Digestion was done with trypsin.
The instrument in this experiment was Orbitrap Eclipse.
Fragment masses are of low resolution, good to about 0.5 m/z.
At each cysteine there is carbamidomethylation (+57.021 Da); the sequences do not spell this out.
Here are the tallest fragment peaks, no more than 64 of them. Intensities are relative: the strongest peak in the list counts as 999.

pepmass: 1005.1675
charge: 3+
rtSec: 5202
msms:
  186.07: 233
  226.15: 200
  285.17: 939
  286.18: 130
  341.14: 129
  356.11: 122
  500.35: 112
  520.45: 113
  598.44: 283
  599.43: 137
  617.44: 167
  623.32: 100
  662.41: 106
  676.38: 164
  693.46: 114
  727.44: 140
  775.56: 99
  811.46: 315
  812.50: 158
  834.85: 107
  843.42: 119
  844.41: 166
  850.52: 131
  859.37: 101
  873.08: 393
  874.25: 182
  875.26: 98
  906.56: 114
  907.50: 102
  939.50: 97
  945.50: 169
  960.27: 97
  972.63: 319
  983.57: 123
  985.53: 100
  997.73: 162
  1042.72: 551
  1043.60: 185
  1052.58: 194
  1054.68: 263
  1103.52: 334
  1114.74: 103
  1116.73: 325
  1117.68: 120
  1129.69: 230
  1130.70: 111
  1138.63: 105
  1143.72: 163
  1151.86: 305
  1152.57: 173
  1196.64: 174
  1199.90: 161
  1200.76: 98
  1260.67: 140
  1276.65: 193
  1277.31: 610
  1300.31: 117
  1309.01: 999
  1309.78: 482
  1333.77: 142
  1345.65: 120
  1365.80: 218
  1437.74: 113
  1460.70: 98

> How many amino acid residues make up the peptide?
It has 29 residues.

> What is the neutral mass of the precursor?
Taking the proton mass 1.00728 off the m/z and then multiplying by 3 gives 3012.481 Da.

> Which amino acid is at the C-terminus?
Arginine, i.e. R.

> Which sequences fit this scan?
VSPSFPPPPPPVEPQDSESPAFEPAALAR
Confidence: 0.99

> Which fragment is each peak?
y10+ at 1042.72 | y21++ at 1103.52 | y22++ at 1151.86 | y6+ at 598.44 | y20++ at 1054.68 | y11+ at 1129.69 | y26++ at 1365.80 | y10+ 13C at 1043.60 | y9+ at 945.50 | y7+ at 727.44 | y6+ 13C at 599.43 | y13+ at 1345.65 | y16++ at 843.42 | b9+ at 906.56 | b5-H2O+ at 500.35 | y11+ 13C at 1130.70 | b10-H2O+ at 985.53 | y14+ at 1460.70

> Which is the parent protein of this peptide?
B-box zinc finger domain-containing protein (TGME49_299190, A0A125YX97), residues 80 to 108.